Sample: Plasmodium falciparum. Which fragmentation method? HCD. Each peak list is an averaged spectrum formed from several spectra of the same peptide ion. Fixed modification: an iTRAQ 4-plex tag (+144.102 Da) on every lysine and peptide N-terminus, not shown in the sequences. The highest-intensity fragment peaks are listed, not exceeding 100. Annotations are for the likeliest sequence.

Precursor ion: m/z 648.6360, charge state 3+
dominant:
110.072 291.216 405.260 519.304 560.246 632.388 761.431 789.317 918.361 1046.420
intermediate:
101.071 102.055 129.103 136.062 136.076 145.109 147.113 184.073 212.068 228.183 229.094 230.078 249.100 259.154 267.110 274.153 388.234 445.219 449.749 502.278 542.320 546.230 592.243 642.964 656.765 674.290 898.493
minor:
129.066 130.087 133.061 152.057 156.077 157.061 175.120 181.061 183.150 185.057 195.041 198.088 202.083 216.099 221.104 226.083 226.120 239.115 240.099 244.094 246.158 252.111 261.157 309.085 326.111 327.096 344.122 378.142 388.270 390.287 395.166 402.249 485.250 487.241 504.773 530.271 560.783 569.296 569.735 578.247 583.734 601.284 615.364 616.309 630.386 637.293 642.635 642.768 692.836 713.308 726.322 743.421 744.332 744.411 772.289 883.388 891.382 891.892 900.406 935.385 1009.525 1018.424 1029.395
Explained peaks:
imm(Q): 101.071
imm(E): 102.055
imm(H): 110.072
intact tag: 145.109
internal-ND-CO: 202.083
internal-NN: 229.094
internal-ND: 230.078
internal-HE-CO: 239.115
a1: 246.158
internal-HE-H2O: 249.100
internal-HE: 267.110
b1: 274.153
y1: 291.216
internal-NDN: 344.122
y2-NH3: 388.234
internal-EQH: 395.166
y2: 405.260
b3: 445.219
y6^2: 449.749
y3-NH3: 502.278
y7-H2O^2: 504.773
y3: 519.304
b4: 560.246
y8-H2O^2: 569.296
b9-NH3^2: 583.734
b9^2: 592.243
y4-NH3: 615.364
y4: 632.388
p-H2O^3: 642.635
p-NH3^3: 642.964
b10^2: 656.765
b5: 674.290
y10^2: 692.836
b11^2: 713.308
y5-H2O: 743.421
y5-NH3: 744.411
y5: 761.431
b6-NH3: 772.289
b6: 789.317
y6: 898.493
b7: 918.361
y7-NH3: 1009.525
a8: 1018.424
b8-NH3: 1029.395
b8: 1046.420
Match: EGNDNDEQHEINNK
Reliability: 99%
Mods: only the fixed ones
Matched intensity: 69%
Bonds covered: 12 of 13
Residues whose order the peaks leave open: G2-N3